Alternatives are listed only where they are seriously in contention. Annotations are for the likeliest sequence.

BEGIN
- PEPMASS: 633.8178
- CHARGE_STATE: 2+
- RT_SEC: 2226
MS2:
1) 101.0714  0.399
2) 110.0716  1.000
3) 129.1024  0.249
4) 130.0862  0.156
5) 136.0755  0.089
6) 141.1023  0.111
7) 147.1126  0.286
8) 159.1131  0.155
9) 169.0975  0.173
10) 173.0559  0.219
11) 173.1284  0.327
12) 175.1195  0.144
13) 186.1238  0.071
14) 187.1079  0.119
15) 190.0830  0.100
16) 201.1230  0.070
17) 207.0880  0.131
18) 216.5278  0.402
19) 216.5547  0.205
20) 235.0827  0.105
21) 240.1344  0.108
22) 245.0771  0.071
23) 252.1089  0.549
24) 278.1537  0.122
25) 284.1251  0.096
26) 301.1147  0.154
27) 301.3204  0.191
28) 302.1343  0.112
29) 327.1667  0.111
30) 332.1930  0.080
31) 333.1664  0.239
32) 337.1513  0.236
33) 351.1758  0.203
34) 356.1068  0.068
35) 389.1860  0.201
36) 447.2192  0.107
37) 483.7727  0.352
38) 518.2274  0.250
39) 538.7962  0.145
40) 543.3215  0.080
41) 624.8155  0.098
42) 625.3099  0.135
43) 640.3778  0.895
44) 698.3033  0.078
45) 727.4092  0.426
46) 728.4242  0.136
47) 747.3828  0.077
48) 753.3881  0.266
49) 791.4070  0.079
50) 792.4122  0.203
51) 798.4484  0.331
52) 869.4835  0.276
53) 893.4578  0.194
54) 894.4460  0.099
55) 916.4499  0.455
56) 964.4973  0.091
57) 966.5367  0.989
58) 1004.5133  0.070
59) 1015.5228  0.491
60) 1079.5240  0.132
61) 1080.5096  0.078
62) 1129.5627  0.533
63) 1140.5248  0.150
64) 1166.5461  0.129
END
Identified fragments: [(175.1195, "y1"), (753.3881, "y6"), (916.4499, "y7"), (1015.5228, "y8"), (1129.5627, "y9"), (252.1089, "b2"), (351.1758, "b3"), (235.0827, "b2-NH3"), (333.1664, "b3-H2O"), (624.8155, "prec-H2O++"), (110.0716, "immonium H"), (136.0755, "immonium Y")]
Top hit: HNVYSIYNTR
Match confidence: 0.99
Mods: none; Calculated mass: 1265.6153 Da; Precursor error: +4.5 ppm; Matched intensity: 29%; Bond coverage: 5 of 9; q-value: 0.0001; Taxon: Mus musculus; Observed mass: 1265.621 Da

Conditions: The specimen is from Mus musculus. The sample: strain: C57BL/10J; extract: SDS lysate, MED FASP LysC and trypsin digest. The protein sample was treated with trypsin for digestion. Peptides were fragmented with HCD and the spectra were recorded on Q Exactive HF.